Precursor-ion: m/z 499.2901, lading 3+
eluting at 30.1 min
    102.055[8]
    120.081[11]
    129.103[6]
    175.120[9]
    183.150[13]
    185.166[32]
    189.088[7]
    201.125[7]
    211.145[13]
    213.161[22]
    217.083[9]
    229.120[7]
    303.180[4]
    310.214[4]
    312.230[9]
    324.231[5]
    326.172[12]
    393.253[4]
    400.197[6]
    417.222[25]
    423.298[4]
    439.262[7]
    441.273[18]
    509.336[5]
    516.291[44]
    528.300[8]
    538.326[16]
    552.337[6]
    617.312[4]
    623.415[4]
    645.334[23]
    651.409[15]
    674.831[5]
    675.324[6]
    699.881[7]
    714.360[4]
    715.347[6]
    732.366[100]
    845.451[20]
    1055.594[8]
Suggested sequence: VIVEPLISEVNQR, confident
Molecular formula: C66H114N18O21
Calculated mass: 1494.8406 Da
Matched intensity: 87%
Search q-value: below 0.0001
Explained peaks: 102.055 = imm. E | 175.120 = y1+ | 183.150 = int. PL-CO | 185.166 = a2+ | 189.088 = int. SE-CO | 201.125 = int. IS | 211.145 = int. PL | 213.161 = b2+ | 217.083 = int. SE | 229.120 = int. VE | 303.180 = y2+ | 312.230 = b3+ | 324.231 = int. PLI | 326.172 = int. VEP | 400.197 = y3-NH3+ | 417.222 = y3+ | 441.273 = b4+ | 516.291 = y4+ | 528.300 = y9++ | 538.326 = b5+ | 623.415 = a6+ | 645.334 = y5+ | 651.409 = b6+ | 714.360 = y6-H2O+ | 715.347 = y6-NH3+ | 732.366 = y6+ | 845.451 = y7+ | 1055.594 = y9+

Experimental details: organism=Desulfofundulus sp. TPOSR. Experimental condition: strain: TPOSR (DSM 110707); genome: GCF_011393055.1; material: cells; treatment: lactate (20 mM) as electron donor; time: mid-exponential phase. The proteins had been digested by trypsin. The measurements used Orbitrap Exploris 480 as the mass spectrometer and HCD for fragmentation.